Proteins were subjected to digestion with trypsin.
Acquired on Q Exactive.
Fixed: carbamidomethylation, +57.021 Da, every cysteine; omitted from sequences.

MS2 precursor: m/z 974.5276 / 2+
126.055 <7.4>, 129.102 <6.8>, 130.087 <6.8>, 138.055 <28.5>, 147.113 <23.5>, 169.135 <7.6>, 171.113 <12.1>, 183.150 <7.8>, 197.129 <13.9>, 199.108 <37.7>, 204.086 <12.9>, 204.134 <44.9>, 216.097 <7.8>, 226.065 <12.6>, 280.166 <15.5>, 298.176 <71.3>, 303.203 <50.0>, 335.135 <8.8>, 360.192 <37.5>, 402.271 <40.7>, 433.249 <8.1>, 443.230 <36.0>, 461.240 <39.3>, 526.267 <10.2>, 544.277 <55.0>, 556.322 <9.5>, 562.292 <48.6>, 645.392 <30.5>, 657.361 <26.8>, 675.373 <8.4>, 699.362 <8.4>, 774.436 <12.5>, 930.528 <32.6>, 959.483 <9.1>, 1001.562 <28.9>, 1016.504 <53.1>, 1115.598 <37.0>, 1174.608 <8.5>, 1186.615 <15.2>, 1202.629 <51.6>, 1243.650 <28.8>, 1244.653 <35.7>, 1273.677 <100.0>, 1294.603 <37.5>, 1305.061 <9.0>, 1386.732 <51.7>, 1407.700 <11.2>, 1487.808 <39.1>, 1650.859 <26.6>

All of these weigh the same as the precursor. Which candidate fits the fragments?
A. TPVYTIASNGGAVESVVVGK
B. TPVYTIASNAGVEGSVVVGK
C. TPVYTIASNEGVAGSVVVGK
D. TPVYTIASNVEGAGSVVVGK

Answer: B

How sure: 99%
Fragment ions:
ion	m/z
y1	147.113
y2	204.134
y3	303.203
y4	402.271
y7	645.392
y8	774.436
y10	930.528
y11	1001.562
y12	1115.598
y13	1202.629
y14	1273.677
y16	1487.808
y17	1650.859
b2	199.108
b3	298.176
b4	461.240
b5	562.292
b6	675.373
b12	1174.608
y1-H2O	129.102
y1-NH3	130.087
b3-H2O	280.166
b4-H2O	443.230
b5-H2O	544.277
b6-H2O	657.361
a2	171.113
internal PV-CO	169.135
internal PV	197.129
internal PVY	360.192